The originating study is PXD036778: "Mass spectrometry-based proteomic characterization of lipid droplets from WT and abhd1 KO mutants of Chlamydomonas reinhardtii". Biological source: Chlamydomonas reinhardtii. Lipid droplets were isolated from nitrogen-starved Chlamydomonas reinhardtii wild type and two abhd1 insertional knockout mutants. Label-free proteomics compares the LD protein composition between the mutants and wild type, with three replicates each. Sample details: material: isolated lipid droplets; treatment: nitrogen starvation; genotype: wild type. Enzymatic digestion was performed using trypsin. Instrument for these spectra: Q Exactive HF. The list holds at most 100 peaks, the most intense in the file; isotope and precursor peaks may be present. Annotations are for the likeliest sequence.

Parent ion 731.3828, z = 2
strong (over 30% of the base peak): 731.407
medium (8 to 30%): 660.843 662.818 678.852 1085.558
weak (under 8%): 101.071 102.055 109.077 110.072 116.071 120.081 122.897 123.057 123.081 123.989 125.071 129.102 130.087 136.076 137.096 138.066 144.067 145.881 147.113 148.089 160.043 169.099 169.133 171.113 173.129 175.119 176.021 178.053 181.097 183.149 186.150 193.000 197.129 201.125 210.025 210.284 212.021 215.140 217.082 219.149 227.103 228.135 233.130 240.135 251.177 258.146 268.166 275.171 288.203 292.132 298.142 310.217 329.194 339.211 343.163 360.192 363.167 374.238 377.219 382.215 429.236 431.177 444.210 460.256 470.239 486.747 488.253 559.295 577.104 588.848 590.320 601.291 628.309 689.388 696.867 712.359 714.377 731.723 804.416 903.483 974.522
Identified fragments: 101.07 is Imm-Q, 129.10 is y1-H2O, 130.09 is y1-NH3, 136.08 is Imm-Y, 147.11 is y1, 169.13 is a2, 171.11 is internal AV, 173.13 is internal VT-CO, 197.13 is b2, 201.13 is internal VT, 217.08 is internal TD, 228.14 is internal VQ, 258.15 is y2-NH3, 275.17 is y2, 292.13 is internal YQ, 343.16 is internal DVQ, 360.19 is b3, 363.17 is internal AYQ, 374.24 is y3, 431.18 is internal DVTD, 444.21 is internal TDVQ, 460.26 is a4, 470.24 is b4-H2O, 488.25 is b4, 559.30 is b5, 590.32 is y5, 689.39 is y6, 804.42 is y7, 903.48 is y8, 974.52 is y9, 1085.56 is y10-NH3
Leading candidate: [Delta:H(2)C(2)]-VAYQAVDVTDVQK (fairly confident, 85%)
PTMs: an acetaldehyde adduct on the N-terminus | Theoretical neutral mass: 1460.7511 Da | Bond coverage: 10 of 12 | From protein: 3-dehydrosphinganine reductase (CHLRE_17g702750v5, A0A2K3CP34) | Protein positions: 67-79 | Neutral mass: 1460.751 Da | Order not shown by the fragments: V1-A2, T9-D10